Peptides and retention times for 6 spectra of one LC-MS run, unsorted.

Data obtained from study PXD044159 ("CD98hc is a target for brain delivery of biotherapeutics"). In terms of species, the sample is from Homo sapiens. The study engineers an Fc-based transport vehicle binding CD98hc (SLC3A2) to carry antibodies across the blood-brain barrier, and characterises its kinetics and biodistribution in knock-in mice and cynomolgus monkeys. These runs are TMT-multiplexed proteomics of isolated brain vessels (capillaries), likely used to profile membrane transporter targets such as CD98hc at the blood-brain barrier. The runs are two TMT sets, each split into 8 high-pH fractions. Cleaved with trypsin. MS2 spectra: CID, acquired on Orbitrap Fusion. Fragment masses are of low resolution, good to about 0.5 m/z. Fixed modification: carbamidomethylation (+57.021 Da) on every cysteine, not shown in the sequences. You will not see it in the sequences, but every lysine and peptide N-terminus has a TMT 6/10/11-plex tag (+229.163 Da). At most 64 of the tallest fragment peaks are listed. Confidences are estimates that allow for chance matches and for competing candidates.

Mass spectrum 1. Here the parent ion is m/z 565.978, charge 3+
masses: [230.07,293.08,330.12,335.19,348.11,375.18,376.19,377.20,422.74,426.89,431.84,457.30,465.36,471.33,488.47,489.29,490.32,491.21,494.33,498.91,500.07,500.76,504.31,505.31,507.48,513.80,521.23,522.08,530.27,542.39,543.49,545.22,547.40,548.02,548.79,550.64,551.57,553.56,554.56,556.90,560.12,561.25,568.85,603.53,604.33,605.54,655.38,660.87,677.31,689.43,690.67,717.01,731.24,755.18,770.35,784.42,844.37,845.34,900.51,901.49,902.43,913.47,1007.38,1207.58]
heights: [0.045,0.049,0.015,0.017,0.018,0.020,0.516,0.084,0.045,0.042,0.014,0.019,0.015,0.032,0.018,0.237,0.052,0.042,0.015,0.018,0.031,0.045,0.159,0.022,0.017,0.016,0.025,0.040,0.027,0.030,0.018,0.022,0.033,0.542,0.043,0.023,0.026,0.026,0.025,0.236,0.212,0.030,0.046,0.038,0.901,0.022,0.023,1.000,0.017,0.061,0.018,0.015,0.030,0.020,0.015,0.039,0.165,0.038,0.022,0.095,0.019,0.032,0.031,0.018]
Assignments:
- y1, 376.19
- y2, 489.29
- y4, 689.43
- y5 2+, 426.89
- b3, 545.22
- b5, 731.24
- b6, 844.37
- b6 2+, 422.74
- b7, 1007.38
- b7 2+, 504.31
- b8 2+, 568.85
- b9, 1207.58
- b9 2+, 604.33
- b10 2+, 660.87
- y2-H2O, 471.33
- y3-H2O, 542.39
- y1 isotope, 377.20
- y2 isotope, 490.32
- b6 isotope, 845.34
Likeliest peptide: DEADALYEALK (prob. 0.99)
Eluted at 135.8 min

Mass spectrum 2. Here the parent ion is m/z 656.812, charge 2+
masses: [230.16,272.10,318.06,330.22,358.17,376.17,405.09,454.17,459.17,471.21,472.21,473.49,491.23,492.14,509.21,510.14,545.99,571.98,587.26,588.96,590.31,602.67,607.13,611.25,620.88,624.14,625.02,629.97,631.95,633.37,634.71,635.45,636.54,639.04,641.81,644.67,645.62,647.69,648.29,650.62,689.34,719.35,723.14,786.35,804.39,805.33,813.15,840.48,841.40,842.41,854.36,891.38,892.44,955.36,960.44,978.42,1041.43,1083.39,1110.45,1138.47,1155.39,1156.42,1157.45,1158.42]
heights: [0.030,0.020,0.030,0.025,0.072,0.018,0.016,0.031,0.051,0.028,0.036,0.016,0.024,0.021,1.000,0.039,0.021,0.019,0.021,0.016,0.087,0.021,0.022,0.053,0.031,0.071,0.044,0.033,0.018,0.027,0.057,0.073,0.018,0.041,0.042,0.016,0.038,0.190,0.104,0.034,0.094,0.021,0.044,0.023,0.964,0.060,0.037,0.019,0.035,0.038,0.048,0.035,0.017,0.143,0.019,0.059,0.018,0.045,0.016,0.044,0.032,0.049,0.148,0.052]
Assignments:
- y4, 509.21
- y5, 624.14
- y7, 854.36
- y8, 955.36
- b1, 358.17
- b2, 459.17
- b3, 590.31
- b4, 689.34
- b5, 804.39
- b6, 891.38
- b7, 978.42
- b8, 1138.47
- y2-NH3, 318.06
- y4-H2O, 491.23
- y5-NH3, 607.13
- b5-H2O, 786.35
- b7-H2O, 960.44
- a1, 330.22
- precursor-H2O 2+, 647.69
- y4 isotope, 510.14
- b5 isotope, 805.33
- b6 isotope, 892.44
Likeliest peptide: QTMVDSSCR (prob. 0.99)
Eluted at 19.4 min

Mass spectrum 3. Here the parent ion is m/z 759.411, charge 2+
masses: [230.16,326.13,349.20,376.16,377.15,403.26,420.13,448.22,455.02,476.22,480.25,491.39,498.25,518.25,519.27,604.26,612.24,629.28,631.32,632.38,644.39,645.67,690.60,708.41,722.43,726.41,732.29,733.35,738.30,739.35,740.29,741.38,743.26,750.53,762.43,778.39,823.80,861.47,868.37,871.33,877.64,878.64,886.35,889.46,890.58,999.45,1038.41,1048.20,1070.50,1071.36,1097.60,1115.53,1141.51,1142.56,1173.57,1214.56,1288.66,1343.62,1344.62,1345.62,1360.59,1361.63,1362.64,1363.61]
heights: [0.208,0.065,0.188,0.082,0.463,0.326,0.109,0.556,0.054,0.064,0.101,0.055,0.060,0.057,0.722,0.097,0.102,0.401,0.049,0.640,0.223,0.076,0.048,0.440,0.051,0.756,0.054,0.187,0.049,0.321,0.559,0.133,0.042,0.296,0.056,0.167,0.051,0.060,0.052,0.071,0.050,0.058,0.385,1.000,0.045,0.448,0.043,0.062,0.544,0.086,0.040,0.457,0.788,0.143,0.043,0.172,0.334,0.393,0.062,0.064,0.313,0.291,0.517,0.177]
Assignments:
- y3, 403.26
- y5, 629.28
- y7, 886.35
- y8, 999.45
- y9, 1070.50
- y10, 1141.51
- b1, 377.15
- b2, 448.22
- b3, 519.27
- b4, 632.38
- b6, 889.46
- b8, 1115.53
- b9, 1214.56
- b10, 1343.62
- y5-NH3, 612.24
- y7-H2O, 868.37
- b5-H2O, 743.26
- b6-H2O, 871.33
- b8-H2O, 1097.60
- a1, 349.20
- a2, 420.13
- a4, 604.26
- a5, 733.35
- a6, 861.47
- precursor-H2O 2+, 750.53
- b6 isotope, 890.58
- y9 isotope, 1071.36
- y10 isotope, 1142.56
- b10 isotope, 1344.62
Likeliest peptide: FAALEQPEVER (prob. 0.99)
Eluted at 94.1 min

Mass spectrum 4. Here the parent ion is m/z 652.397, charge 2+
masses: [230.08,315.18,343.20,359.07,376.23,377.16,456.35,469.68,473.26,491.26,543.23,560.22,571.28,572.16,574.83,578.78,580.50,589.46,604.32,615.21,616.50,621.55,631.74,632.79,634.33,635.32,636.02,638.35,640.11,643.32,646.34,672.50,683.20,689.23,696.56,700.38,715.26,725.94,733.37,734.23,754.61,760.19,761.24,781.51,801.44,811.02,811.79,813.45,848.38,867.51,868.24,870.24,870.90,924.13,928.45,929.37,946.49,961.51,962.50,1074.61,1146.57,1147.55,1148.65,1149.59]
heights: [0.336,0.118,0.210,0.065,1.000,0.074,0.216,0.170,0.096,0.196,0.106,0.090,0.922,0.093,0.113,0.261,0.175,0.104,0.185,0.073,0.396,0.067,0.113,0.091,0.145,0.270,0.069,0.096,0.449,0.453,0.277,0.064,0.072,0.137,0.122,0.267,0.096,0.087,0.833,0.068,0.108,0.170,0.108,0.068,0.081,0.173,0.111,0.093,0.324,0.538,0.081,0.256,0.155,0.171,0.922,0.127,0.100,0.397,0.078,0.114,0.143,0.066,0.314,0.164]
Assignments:
- y1, 376.23
- y2, 491.26
- y3, 604.32
- y4, 733.37
- y5, 848.38
- y6, 961.51
- b1, 343.20
- b2, 456.35
- b3, 571.28
- b4, 700.38
- b5, 813.45
- b6, 928.45
- y2-H2O, 473.26
- a1, 315.18
- a3, 543.23
- a4, 672.50
- precursor-H2O 2+, 643.32
- y1 isotope, 377.16
- b3 isotope, 572.16
- y4 isotope, 734.23
- b6 isotope, 929.37
- y6 isotope, 962.50
Likeliest peptide: ILDELDK (prob. 0.99)
Eluted at 121.7 min

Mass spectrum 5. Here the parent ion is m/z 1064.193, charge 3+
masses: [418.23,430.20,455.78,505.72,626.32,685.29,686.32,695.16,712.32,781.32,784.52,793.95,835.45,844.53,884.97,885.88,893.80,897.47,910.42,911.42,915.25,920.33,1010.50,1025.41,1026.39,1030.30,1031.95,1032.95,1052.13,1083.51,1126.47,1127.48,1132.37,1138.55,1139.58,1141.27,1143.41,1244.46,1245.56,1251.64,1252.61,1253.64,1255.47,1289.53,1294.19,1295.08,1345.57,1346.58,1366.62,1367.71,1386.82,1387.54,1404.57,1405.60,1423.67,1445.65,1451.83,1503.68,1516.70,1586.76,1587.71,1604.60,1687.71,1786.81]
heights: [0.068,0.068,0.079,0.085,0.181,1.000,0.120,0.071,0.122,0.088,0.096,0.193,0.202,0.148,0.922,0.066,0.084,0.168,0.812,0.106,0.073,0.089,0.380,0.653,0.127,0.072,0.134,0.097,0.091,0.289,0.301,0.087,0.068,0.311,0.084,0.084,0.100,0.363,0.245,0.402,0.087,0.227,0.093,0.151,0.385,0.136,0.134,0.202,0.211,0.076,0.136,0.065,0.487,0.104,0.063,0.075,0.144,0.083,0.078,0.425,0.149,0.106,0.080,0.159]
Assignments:
- y4, 418.23
- y7, 685.29
- y9, 910.42
- y9 2+, 455.78
- y10, 1025.41
- y11, 1126.47
- y12, 1289.53
- y13, 1404.57
- y14, 1503.68
- y15, 1604.60
- y26 2+, 1445.65
- b2, 430.20
- b6, 897.47
- b7, 1010.50
- b7 2+, 505.72
- b8, 1138.55
- b9, 1251.64
- b9 2+, 626.32
- b10, 1366.62
- b11, 1423.67
- b11 2+, 712.32
- b12, 1586.76
- b13, 1687.71
- b13 2+, 844.53
- b14, 1786.81
- b14 2+, 893.80
- b17 2+, 1083.51
- b18 2+, 1141.27
- b20 2+, 1253.64
- b24 2+, 1451.83
- b13-H2O 2+, 835.45
- b20-H2O 2+, 1244.46
- y15-H2O 2+ or b12 2+, 793.95
- y7 isotope, 686.32
- y9 isotope, 911.42
- y10 isotope, 1026.39
- y11 isotope, 1127.48
- b8 isotope, 1139.58
- b9 isotope, 1252.61
- b10 isotope, 1367.71
- y13 isotope, 1405.60
- b12 isotope, 1587.71
Likeliest peptide: AEPQELLQLDGYTVDYTDPQPGLEGGR (prob. 0.99)
Eluted at 164.2 min

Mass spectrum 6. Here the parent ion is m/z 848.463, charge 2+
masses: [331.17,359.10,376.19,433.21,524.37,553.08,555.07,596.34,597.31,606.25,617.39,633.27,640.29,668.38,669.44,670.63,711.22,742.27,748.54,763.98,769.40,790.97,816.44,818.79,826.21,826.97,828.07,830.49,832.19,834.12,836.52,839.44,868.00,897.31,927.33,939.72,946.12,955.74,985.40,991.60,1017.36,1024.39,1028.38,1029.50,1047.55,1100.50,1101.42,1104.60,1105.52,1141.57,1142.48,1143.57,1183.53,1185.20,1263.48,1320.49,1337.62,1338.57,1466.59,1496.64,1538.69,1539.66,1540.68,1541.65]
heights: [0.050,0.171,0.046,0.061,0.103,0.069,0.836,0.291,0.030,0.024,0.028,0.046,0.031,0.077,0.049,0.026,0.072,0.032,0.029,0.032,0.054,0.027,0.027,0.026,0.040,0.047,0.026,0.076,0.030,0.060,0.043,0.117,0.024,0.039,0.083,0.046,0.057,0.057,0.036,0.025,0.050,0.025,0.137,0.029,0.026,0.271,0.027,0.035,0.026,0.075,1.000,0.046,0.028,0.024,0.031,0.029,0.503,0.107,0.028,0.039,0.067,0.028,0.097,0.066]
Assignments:
- y1, 376.19
- y2, 433.21
- y3, 596.34
- y4, 711.22
- y6, 927.33
- y7, 1028.38
- y8, 1141.57
- y10, 1337.62
- b1, 359.10
- b3, 555.07
- b4, 668.38
- b5, 769.40
- b7, 985.40
- b8, 1100.50
- b9, 1263.48
- b10, 1320.49
- a1, 331.17
- a4, 640.29
- precursor-H2O 2+, 839.44
- y3 isotope, 597.31
- y7 isotope, 1029.50
- b8 isotope, 1101.42
- y10 isotope, 1338.57
Likeliest peptide: EPVLTSEDYGK (prob. 0.99)
Eluted at 78.5 min